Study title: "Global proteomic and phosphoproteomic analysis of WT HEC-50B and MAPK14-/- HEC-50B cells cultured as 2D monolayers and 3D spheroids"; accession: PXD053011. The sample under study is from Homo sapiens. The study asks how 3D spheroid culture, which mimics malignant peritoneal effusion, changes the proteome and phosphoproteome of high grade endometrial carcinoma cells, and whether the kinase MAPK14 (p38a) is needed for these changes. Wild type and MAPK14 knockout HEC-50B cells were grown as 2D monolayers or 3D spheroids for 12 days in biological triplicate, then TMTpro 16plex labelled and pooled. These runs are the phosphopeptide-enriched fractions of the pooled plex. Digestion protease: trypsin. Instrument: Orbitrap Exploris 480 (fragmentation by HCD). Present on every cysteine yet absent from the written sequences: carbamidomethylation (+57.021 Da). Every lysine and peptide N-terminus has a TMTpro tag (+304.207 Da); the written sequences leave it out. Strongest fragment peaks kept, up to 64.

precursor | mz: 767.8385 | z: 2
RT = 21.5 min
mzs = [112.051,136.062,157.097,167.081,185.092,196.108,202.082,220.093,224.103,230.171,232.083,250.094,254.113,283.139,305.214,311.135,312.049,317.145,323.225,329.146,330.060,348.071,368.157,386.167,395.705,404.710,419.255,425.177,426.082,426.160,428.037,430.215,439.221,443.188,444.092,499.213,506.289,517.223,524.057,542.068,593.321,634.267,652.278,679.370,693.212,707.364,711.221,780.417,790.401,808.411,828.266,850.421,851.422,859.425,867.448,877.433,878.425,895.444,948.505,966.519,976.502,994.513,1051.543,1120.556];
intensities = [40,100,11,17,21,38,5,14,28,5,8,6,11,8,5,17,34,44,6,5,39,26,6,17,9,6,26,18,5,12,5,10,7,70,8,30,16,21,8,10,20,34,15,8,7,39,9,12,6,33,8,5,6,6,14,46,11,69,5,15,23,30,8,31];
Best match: NSSNTSVGS(+79.97)PSN (prob. 99%)
Mods: phosphorylation on S9 | Formula: C51[13C]7H97N16[15N]2O28P | Monoisotopic mass: 1533.6633 Da | Intensity explained: 50% | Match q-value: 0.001 | Protein: CLIP-associating protein 1 (CLASP1, Q7Z460) | Residues: 1083-1094 | Observed mass: 1533.662 Da | Specificity: one end was not made by the enzyme
Peak assignments: 157.097 [VG internal], 167.081 [PS-H2O internal], 185.092 [PS internal], 202.082 [y2-H2O], 220.093 [y2], 305.214 [intact tag], 317.145 [y3], 386.167 [y4-H3PO4], 419.255 [b1], 443.188 [y5-H3PO4], 506.289 [b2], 593.321 [b3], 679.370 [a4], 707.364 [b4], 780.417 [a5], 790.401 [b5-H2O], 808.411 [b5], 867.448 [a6], 877.433 [b6-H2O], 878.425 [b6-NH3], 895.444 [b6], 966.519 [a7], 976.502 [b7-H2O], 994.513 [b7], 1051.543 [b8], 1120.556 [b9-H3PO4]